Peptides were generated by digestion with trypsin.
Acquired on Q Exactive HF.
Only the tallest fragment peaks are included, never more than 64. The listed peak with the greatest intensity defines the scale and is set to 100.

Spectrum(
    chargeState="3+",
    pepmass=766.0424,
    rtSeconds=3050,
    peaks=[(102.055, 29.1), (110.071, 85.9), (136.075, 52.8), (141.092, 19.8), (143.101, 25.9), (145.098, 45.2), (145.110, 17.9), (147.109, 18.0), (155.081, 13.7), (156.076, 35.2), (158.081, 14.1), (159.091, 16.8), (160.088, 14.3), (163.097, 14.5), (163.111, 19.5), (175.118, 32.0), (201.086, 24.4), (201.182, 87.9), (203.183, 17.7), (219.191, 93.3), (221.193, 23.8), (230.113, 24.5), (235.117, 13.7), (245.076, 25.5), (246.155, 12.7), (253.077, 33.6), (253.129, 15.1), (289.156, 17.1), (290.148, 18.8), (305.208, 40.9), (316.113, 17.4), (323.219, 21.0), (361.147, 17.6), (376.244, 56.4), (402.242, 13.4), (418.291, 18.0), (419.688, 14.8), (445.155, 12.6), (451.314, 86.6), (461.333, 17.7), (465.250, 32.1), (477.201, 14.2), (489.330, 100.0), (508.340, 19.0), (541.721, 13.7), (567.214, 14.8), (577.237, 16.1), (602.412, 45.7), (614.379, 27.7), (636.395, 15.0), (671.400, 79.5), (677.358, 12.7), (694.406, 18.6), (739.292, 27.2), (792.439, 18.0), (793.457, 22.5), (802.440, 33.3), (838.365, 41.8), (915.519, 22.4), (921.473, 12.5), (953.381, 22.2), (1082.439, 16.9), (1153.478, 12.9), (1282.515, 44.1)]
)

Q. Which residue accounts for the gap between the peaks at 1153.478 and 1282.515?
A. The two peaks differ by 129.037; this matches glutamate (E), residue mass 129.043.

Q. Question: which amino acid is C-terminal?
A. That is lysine (K).

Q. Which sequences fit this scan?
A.
#1 HDDAQTAVDEAEVIMGYK[iTRAQ8plex], 99%

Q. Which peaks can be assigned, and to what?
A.
  102.055 imm(E)
  110.071 imm(H)
  136.075 imm(Y)
  316.113 int. DEA
  361.147 b_7-H2O++
  419.688 b_8++
  445.155 int. DEAE
  451.314 y_1
  477.201 b_9++
  541.721 b_10++
  567.214 b_5
  577.237 b_11++
  614.379 y_2
  671.400 y_3
  739.292 b_7
  802.440 y_4
  838.365 b_8
  915.519 y_5
  953.381 b_9
  1082.439 b_10
  1153.478 b_11
  1282.515 b_12

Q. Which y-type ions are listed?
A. y1, y2, y3, y4 and y5.

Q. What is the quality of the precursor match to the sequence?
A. The error is +2.5 ppm, given a calculated m/z of 766.0405.

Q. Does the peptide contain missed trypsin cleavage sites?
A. Zero missed sites.

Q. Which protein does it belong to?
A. ATP-dependent DNA helicase 2 subunit 2 (C7M84_022392, A0A423U6S0), residues 199 to 216; the same sequence is also encoded elsewhere (other genes: 1).